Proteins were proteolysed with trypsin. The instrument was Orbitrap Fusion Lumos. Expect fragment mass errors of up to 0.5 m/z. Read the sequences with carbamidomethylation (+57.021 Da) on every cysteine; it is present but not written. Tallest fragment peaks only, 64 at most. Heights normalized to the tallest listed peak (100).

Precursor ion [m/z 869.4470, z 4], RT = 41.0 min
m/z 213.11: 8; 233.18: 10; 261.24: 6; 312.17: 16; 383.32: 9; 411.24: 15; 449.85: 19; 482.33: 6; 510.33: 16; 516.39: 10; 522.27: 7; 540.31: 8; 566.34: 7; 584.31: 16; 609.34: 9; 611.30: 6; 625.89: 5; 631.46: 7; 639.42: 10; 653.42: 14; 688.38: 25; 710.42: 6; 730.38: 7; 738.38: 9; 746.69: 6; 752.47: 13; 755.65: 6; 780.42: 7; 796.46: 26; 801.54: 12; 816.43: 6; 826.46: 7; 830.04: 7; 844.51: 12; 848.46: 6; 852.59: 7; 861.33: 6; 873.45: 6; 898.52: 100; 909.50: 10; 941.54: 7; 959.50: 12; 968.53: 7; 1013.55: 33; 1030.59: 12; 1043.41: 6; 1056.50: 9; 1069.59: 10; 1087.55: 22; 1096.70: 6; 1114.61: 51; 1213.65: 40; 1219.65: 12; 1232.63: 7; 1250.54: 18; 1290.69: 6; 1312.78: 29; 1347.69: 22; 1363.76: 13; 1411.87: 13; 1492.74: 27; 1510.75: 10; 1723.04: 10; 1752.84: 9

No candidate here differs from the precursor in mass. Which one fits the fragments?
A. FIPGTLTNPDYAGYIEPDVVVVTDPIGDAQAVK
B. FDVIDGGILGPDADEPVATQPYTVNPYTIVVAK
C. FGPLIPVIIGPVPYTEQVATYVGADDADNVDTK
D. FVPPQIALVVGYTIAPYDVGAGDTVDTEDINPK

FIPGTLTNPDYAGYIEPDVVVVTDPIGDAQAVK (A). In terms of matched b and y ions, the counts are 23 for A, 1 for B, 2 for C and 3 for D.

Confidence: 0.99
Identified fragments:
233.18 a2
261.24 b2
449.85 y9^2+
516.39 y5
611.30 b6-H2O
631.46 y6
688.38 y7
730.38 b7
801.54 y8
816.43 a8
826.46 b8-H2O
844.51 b8
898.52 y9
941.54 b9
1013.55 y10
1056.50 b10
1096.70 y11-H2O
1114.61 y11
1213.65 y12
1219.65 b11
1290.69 b12
1312.78 y13
1347.69 b13
1411.87 y14
1492.74 b14-H2O
1510.75 b14
1723.04 y17
1752.84 b16